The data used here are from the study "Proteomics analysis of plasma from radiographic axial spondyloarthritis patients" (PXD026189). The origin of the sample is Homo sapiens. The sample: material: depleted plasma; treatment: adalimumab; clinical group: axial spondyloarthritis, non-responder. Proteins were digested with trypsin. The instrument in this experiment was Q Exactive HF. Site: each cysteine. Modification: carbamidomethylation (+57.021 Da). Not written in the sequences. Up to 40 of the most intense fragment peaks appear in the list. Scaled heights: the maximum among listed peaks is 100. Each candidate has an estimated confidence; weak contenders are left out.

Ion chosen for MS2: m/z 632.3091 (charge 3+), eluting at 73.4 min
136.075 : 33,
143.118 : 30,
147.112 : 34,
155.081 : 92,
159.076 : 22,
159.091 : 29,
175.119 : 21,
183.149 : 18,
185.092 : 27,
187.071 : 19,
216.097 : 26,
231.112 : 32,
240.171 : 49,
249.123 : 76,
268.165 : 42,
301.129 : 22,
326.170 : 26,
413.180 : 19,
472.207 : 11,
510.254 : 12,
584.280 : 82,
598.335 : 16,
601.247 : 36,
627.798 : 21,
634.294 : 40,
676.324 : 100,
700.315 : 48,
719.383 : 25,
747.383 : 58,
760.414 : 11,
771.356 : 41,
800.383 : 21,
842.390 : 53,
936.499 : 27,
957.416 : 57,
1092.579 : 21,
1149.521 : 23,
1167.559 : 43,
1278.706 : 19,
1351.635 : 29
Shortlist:
1) EFPGIPSPLDAAVECHR (prob. 99%)
Modifications: only the fixed ones | Theoretical neutral mass: 1893.9043 Da | Error: +0.6 ppm | Backbone bonds with an ion: 10 of 16 | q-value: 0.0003 | Taxon: Homo sapiens | Specificity: one end was not made by the enzyme
Peaks accounted for:
676.32: y12²⁺
155.08: int PG
584.28: y10²⁺
249.12: a2
957.42: y8
842.39: y7
700.32: y5
1167.56: y10
268.17: int PGI
771.36: y6
601.25: y4
1351.64: y12
185.09: int PS
326.17: int PLD
301.13: y4²⁺
159.08: int DA-CO
627.80: y11²⁺
175.12: y1
413.18: b4-H2O
187.07: int DA
510.25: int PSPLD
472.21: y3